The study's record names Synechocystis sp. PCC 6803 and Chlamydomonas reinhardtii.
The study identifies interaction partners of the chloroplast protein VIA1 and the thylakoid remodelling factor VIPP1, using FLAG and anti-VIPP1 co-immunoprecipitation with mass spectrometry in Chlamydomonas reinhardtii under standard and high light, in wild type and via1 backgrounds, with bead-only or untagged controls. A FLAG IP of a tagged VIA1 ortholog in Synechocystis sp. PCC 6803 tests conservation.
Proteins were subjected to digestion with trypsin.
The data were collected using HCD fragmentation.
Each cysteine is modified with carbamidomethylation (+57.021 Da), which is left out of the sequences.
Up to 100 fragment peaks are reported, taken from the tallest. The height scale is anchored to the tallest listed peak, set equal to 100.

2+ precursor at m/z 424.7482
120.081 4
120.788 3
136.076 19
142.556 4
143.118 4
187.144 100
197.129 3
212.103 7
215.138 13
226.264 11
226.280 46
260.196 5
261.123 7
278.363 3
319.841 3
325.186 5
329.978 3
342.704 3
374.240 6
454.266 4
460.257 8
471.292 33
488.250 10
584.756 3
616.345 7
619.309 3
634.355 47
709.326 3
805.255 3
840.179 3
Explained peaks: 260.196 (y2), 374.240 (y3), 471.292 (y4), 634.355 (y5), 215.138 (b2), 454.266 (y4-NH3), 197.129 (b2-H2O), 187.144 (a2), 212.103 (int(PN)), 261.123 (int(YP)), 325.186 (int(PNL)), 488.250 (int(IYPN)), 136.076 (imm(Y))
Call: TIYPNLK (prob. 95%)
Intensity explained: 69%
Taxon: Chlamydomonas reinhardtii
Measured neutral mass: 847.482 Da